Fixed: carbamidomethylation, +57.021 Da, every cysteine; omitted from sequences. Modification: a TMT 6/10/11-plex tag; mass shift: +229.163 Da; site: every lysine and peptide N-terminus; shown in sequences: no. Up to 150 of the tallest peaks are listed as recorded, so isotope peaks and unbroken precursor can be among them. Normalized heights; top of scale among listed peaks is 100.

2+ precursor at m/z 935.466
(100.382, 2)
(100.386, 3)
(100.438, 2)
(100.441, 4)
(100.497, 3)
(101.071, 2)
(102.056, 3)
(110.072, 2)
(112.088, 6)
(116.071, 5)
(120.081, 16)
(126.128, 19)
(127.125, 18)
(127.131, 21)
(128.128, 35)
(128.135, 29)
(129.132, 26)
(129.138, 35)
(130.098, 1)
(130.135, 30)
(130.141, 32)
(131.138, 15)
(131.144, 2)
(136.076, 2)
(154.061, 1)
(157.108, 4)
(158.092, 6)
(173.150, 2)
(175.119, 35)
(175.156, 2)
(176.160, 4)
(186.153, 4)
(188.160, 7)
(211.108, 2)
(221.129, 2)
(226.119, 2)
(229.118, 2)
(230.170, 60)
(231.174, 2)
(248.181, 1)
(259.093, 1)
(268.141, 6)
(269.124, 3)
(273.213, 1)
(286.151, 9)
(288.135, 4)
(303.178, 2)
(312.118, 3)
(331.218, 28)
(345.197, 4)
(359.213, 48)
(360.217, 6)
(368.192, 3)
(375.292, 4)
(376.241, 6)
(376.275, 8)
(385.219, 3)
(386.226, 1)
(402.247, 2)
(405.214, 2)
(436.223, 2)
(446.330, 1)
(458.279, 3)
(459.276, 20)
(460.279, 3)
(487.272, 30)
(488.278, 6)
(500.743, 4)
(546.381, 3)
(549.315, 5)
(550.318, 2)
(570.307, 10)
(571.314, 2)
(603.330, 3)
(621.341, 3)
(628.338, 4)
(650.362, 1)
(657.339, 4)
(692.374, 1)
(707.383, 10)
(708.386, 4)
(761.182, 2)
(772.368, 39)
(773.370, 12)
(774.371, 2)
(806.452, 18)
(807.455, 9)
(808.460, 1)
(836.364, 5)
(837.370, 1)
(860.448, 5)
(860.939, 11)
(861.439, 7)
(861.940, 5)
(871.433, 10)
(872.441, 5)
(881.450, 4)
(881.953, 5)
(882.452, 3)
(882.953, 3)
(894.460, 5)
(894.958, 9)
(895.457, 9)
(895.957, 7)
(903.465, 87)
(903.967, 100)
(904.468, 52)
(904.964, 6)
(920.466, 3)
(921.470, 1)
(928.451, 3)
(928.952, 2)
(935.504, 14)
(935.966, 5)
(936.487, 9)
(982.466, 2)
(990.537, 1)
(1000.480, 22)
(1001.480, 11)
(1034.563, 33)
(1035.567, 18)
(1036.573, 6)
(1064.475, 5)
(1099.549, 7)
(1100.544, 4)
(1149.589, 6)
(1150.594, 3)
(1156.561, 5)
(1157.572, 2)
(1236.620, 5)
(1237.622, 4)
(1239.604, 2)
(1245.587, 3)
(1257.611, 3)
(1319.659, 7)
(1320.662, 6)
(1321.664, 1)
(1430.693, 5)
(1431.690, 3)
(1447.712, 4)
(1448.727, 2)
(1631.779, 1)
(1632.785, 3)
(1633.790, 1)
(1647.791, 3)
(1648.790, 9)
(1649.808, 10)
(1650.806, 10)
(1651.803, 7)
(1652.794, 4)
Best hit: EQM(ox)SDVEVGTFVQR
Est. probability: 99%
Explained intensity: 79%
Bond coverage: 12 of 13
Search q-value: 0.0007
Protein's organism: Mus musculus
Residues the ladder does not order: V6-E7
Assigned peaks: Imm-Q 101.071, Imm-E 102.056, Imm-R-NH3 112.088, Imm-F 120.081, reporter 126.128, reporter 127.125, reporter 127.131, reporter 128.128, reporter 128.135, reporter 129.132, reporter 129.138, reporter 130.135, reporter 130.141, reporter 131.138, reporter 131.144, y1-H2O 157.108, y1-NH3 158.092, y1 175.119, intact tag 230.170, intact tag 13C 231.174, y2-NH3 286.151, y2 303.178, a1 331.218, b1 359.213, b1 13C 360.217, y3-NH3 385.219, y3-NH3 13C 386.226, y3 402.247, int. VGTF 405.214, a2 459.276, a2 13C 460.279, b2 487.272, b2 13C 488.278, y4 549.315, y4 13C 550.318, b3-CH4SO 570.307, b3-CH4SO 13C 571.314, y5 650.362, b4-CH4SO 657.339, y6 707.383, y6 13C 708.386, b5-CH4SO 772.368, b5-CH4SO 13C 773.370, b5-CH4SO 13C2 774.371, y7 806.452, y7 13C 807.455, y7 13C2 808.460, b5 836.364, b5 13C 837.370, b6-CH4SO 871.433, b6-CH4SO 13C 872.441, parent-CH4SO^2 903.465, parent-CH4SO^2 13C 903.967, parent-CH4SO^2 13C2 904.468, parent-CH4SO^2 13C3 904.964, b7-CH4SO 1000.480, b7-CH4SO 13C 1001.480, y9 1034.563, y9 13C 1035.567, y9 13C2 1036.573, b7 1064.475, b8-CH4SO 1099.549, b8-CH4SO 13C 1100.544, y10 1149.589, y10 13C 1150.594, b9-CH4SO 1156.561, b9-CH4SO 13C 1157.572, y11 1236.620, y11 13C 1237.622, b10-CH4SO 1257.611, y12-CH4SO 1319.659, y12-CH4SO 13C 1320.662, y12-CH4SO 13C2 1321.664, y13-CH4SO 1447.712, y13-CH4SO 13C 1448.727

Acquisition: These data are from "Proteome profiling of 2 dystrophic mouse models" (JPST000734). Material from Mus musculus was analysed. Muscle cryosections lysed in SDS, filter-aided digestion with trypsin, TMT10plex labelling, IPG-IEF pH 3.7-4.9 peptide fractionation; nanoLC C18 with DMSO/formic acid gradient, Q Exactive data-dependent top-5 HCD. Conditions of this sample: strain: C57BL/6 background; material: tibialis anterior muscle; health: mixed: healthy and Duchenne muscular dystrophy models; time: 16 weeks of age; multiplexed genotypes: wild type, mdx, mdx52 (3 mice each); fraction: IEF fraction 21. enzyme=trypsin. Data were collected with HCD fragmentation on Q Exactive.